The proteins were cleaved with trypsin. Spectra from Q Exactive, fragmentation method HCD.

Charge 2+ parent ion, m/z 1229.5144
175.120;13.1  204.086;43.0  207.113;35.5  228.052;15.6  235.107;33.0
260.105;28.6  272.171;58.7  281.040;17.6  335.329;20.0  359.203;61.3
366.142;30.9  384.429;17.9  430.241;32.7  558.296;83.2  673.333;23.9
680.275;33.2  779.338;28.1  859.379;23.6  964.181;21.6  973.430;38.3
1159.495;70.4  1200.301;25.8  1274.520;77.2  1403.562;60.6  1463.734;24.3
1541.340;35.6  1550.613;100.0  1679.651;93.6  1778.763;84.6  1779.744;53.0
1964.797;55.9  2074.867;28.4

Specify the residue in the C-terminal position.
R = arginine.

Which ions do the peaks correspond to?
175.120 = y1, 272.171 = y2, 359.203 = y3, 430.241 = y4, 558.296 = y6, 673.333 = y7, 859.379 = y9, 973.430 = y10, 1159.495 = y12, 1274.520 = y13, 1403.562 = y14, 1550.613 = y15, 1679.651 = y16, 1778.763 = y17, 1964.797 = y19, 235.107 = b2, 366.142 = b3, 680.275 = b6, 779.338 = b7, 2074.867 = y20-H2O, 207.113 = a2, 260.105 = internal MQ

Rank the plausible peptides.
- AYMQGEVEFEDGENGEDGAASPR - 99%